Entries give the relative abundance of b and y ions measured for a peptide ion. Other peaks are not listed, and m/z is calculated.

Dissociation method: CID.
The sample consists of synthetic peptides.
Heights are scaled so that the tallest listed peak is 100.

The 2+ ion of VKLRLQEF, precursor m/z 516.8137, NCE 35
166.086 13 y(1)+
228.171 12 b(2)+
295.129 4 y(2)+
341.255 5 b(3)+
369.753 9 b(6)++
403.232 2 y(6)++
423.187 2 y(3)+
434.274 95 b(7)++
467.279 58 y(7)++
497.356 12 b(4)+
536.271 2 y(4)+
610.440 10 b(5)+
692.373 19 y(5)+
738.498 38 b(6)+
805.457 100 y(6)+
867.541 15 b(7)+
933.552 3 y(7)+

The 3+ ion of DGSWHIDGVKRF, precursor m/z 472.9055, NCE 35
173.056 2 b(2)+
225.645 1 y(3)++
260.088 2 b(3)+
303.690 55 y(5)++
322.187 2 y(2)+
361.203 5 y(6)++
406.172 2 b(7)++
417.745 10 y(7)++
434.683 100 b(8)++
446.167 5 b(4)+
450.282 10 y(3)+
486.275 21 y(8)++
549.351 2 y(4)+
579.314 26 y(9)++
583.226 3 b(5)+
606.372 3 y(5)+
622.830 24 y(10)++
626.315 1 b(11)++
651.341 6 y(11)++
696.310 3 b(6)+
721.399 2 y(6)+
811.337 11 b(7)+
834.483 2 y(7)+

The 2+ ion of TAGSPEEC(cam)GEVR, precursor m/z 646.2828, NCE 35
230.114 2 b(3)+
274.187 6 y(2)+
317.146 16 b(4)+
403.230 1 y(3)+
460.251 5 y(4)+
488.214 62 y(8)++
531.730 8 y(9)++
543.241 2 b(6)+
560.240 32 y(10)++
595.759 4 y(11)++
620.282 9 y(5)+
672.284 2 b(7)+
749.325 8 y(6)+
832.314 1 b(8)+
878.367 4 y(7)+
975.420 100 y(8)+
1018.378 4 b(10)+
1062.452 4 y(9)+
1117.447 2 b(11)+
1119.474 16 y(10)+

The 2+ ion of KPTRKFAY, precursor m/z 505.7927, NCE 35
182.081 5 y(1)+
226.155 8 b(2)+
253.118 8 y(2)+
379.737 19 b(6)++
393.219 8 y(6)++
400.187 3 y(3)+
415.256 86 b(7)++
441.745 100 y(7)++
483.304 24 b(4)+
528.282 5 y(4)+
611.399 14 b(5)+
684.383 5 y(5)+
758.467 8 b(6)+
785.430 19 y(6)+
882.483 92 y(7)+

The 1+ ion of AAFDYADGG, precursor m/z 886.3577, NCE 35
405.177 7 b(4)+
482.188 9 y(5)+
568.240 36 b(5)+
597.215 10 y(6)+
639.277 70 b(6)+
744.284 18 y(7)+
754.304 100 b(7)+
811.326 48 b(8)+
815.321 3 y(8)+

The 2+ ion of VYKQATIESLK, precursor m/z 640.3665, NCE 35
260.197 1 y(2)+
263.139 5 b(2)+
347.229 13 y(3)+
391.234 7 b(3)+
476.271 10 y(4)+
509.301 100 y(9)++
510.772 2 b(9)++
519.293 26 b(4)+
589.356 9 y(5)+
590.330 35 b(5)+
690.403 25 y(6)+
691.377 8 b(6)+
761.440 57 y(7)+
804.461 4 b(7)+
889.499 93 y(8)+
933.504 7 b(8)+
1017.594 30 y(9)+
1020.536 3 b(9)+
1133.620 6 b(10)+
1180.657 1 y(10)+

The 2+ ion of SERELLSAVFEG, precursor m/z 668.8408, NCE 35
205.082 3 y(2)+
352.150 27 y(3)+
373.183 2 b(3)+
443.735 3 b(8)++
451.219 8 y(4)+
493.269 16 b(9)++
502.226 2 b(4)+
522.256 7 y(5)+
560.803 3 y(10)++
566.803 33 b(10)++
609.288 21 y(6)+
615.310 11 b(5)+
625.325 5 y(11)++
631.325 66 b(11)++
722.372 5 y(7)+
728.394 30 b(6)+
815.426 12 b(7)+
835.456 1 y(8)+
886.463 22 b(8)+
964.499 1 y(9)+
985.531 100 b(9)+
1132.600 33 b(10)+

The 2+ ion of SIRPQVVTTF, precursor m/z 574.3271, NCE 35
166.086 3 y(1)+
267.134 14 y(2)+
357.224 8 b(3)+
368.182 14 y(3)+
390.740 3 b(7)++
441.264 11 b(8)++
467.250 7 y(4)+
474.269 11 y(8)++
491.788 100 b(9)++
566.318 7 y(5)+
582.336 1 b(5)+
681.404 15 b(6)+
780.473 36 b(7)+
791.430 8 y(7)+
881.520 23 b(8)+
947.531 2 y(8)+
982.568 10 b(9)+

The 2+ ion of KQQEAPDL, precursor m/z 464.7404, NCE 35
247.129 2 y(2)+
257.161 1 b(2)+
341.680 3 b(6)++
344.182 90 y(3)+
385.219 5 b(3)+
399.193 5 b(7)++
415.219 15 y(4)+
514.262 14 b(4)+
544.261 4 y(5)+
585.299 100 b(5)+
672.320 4 y(6)+
682.352 2 b(6)+
797.379 15 b(7)+

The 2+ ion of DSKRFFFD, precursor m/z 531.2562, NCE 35
281.113 8 y(2)+
391.203 3 b(6)++
428.182 2 y(3)+
430.227 10 y(6)++
464.737 38 b(7)++
473.743 100 y(7)++
487.262 12 b(4)+
575.250 2 y(4)+
634.331 7 b(5)+
731.351 8 y(5)+
781.399 13 b(6)+
859.446 2 y(6)+
928.468 2 b(7)+

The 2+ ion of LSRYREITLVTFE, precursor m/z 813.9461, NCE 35
295.129 12 y(2)+
357.224 15 b(3)+
396.177 6 y(3)+
403.219 9 b(6)++
459.761 5 b(7)++
495.245 9 y(4)+
510.285 20 b(8)++
520.288 9 b(4)+
554.306 23 y(9)++
566.827 46 b(9)++
608.329 9 y(5)+
616.362 52 b(10)++
635.838 17 y(10)++
666.885 45 b(11)++
676.389 32 b(5)+
709.377 9 y(6)+
713.888 20 y(11)++
740.420 75 b(12)++
757.404 100 y(12)++
805.432 71 b(6)+
822.461 3 y(7)+
918.516 9 b(7)+
1107.604 9 y(9)+
1132.647 3 b(9)+
1231.716 8 b(10)+
1270.668 18 y(10)+